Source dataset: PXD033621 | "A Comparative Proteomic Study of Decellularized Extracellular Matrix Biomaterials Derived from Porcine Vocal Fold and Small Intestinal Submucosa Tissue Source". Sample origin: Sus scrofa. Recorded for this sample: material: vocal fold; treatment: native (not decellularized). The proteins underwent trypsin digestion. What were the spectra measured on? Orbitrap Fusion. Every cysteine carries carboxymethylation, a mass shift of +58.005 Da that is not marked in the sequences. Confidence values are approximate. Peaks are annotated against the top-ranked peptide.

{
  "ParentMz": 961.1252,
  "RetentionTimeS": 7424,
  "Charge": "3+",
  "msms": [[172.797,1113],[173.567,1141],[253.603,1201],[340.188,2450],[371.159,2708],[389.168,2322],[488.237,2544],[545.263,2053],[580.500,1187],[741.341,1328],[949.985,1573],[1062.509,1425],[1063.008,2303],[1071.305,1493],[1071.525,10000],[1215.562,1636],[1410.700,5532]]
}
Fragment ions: y9 (1071.525); y12 (1410.700); y20²⁺ (1062.509); b4 (389.168); b5 (488.237); b6 (545.263); b4-H2O (371.159); b8-NH3 (741.341); internal-PEI (340.188); y20²⁺ M+1 (1063.008)
Leading candidate: [Acetyl]-TSTGVGVNPAGSSNEAPEIPDNVGDWLR (tentative)
Measured neutral mass: 2880.354 Da